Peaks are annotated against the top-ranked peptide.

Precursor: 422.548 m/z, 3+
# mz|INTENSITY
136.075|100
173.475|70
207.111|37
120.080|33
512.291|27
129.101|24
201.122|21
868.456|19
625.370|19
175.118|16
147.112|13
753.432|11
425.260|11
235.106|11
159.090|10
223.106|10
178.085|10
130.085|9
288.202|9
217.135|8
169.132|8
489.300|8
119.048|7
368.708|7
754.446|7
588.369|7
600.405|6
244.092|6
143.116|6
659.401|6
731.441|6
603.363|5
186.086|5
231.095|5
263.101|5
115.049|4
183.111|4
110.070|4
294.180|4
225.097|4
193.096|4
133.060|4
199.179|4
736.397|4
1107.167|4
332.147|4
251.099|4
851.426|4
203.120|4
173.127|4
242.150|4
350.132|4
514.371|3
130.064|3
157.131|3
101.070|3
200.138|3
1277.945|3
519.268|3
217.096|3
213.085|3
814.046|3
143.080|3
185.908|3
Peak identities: 175.12 is y1; 288.20 is y2; 425.26 is y3; 512.29 is y4; 625.37 is y5; 753.43 is y6; 868.46 is y7; 251.10 is b2; 736.40 is y6-NH3; 368.71 is y6-NH3++; 851.43 is y7-NH3; 223.11 is a2; 173.13 is LS-CO internal; 183.11 is LS-H2O internal; 201.12 is LS internal; 207.11 is SF-CO internal; 217.10 is SF-H2O internal; 225.10 is SH internal; 235.11 is SF internal; 242.15 is QL internal; 244.09 is DQ internal; 263.10 is FD internal; 350.13 is SFD internal; 101.07 is Q immonium; 110.07 is H immonium; 120.08 is F immonium; 136.08 is Y immonium
Match: YSFDQLSHLR
Confidence: 99%
Competing matches: none close
Modified residues: none | Chemical formula: C57H84N16O17 | Calculated mass: 1264.6200 Da | Observed mass: 1264.622 Da | Residues the ladder does not order: Y1-S2

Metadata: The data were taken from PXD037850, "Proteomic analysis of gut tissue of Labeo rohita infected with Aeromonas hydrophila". In terms of species, the sample is from Labeo rohita. Experimental condition: material: intestine tissue; treatment: vehicle (PBS injection); time: 48 hours post infection. enzyme=trypsin. Instrument used: Orbitrap Fusion. Fragmentation used: HCD.